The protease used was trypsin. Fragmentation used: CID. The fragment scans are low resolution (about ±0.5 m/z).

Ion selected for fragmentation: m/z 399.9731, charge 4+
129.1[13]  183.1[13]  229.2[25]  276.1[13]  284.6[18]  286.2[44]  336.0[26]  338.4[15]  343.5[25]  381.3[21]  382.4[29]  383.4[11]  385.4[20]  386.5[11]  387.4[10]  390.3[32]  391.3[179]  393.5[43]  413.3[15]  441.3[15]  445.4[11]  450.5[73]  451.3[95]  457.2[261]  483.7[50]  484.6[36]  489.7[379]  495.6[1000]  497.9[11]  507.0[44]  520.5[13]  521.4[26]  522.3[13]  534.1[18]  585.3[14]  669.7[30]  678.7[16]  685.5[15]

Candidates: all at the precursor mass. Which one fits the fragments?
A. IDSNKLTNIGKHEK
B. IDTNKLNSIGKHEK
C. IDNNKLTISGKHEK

Option C, IDNNKLTISGKHEK.

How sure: near certain
Matched peaks:
b2: 229.2
y8^2: 450.5
y12-H2O^3 or y12-NH3^3: 451.3
b4 or y12^3: 457.2
y13-H2O^3 or y13-NH3^3: 489.7
y13^3: 495.6
y9^2: 507.0